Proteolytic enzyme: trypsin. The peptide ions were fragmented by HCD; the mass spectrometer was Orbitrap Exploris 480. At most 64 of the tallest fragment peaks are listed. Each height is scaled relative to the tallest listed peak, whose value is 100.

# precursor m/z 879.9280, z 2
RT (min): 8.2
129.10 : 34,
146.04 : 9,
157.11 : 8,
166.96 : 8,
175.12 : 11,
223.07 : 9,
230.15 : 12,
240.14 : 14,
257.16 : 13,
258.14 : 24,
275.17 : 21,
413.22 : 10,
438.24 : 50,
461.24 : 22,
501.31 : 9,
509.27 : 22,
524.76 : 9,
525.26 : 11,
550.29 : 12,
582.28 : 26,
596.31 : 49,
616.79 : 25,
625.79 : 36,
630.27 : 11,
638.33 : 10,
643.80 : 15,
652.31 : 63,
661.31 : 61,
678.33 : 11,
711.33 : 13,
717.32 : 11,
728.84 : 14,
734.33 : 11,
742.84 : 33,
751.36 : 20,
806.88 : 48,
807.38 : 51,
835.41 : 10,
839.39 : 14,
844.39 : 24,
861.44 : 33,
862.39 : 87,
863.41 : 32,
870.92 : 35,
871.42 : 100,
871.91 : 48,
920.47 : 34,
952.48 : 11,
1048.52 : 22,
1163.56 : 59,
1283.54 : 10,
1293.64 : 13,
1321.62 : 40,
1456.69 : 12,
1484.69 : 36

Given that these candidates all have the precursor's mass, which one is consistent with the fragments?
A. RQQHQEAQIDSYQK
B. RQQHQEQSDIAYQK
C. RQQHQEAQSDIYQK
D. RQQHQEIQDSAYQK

Answer: D (RQQHQEIQDSAYQK). Ion matches (b and y): 13 for A, 14 for B, 12 for C and 22 for D.

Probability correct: 99%
Labelled peaks:
871.42  precursor-NH3++
652.31  b11-H2O++
661.31  b11++
1163.56  b9
807.38  b6
438.24  y3
596.31  y5
806.88  b13++
1321.62  b11
1484.69  b12
625.79  b10++
870.92  precursor-H2O++
920.47  b7
129.10  y1-H2O
742.84  b12++
582.28  b9++
616.79  b10-H2O++
258.14  y2-NH3
1048.52  b8
509.27  y4
275.17  y2
839.39  y7
728.84  y12-H2O++
711.33  y6
257.16  y2-H2O
550.29  b4
1456.69  y12-H2O
678.33  b5
952.48  y8
525.26  b8++ isotope
734.33  b12-NH3++
413.22  b3
524.76  b8++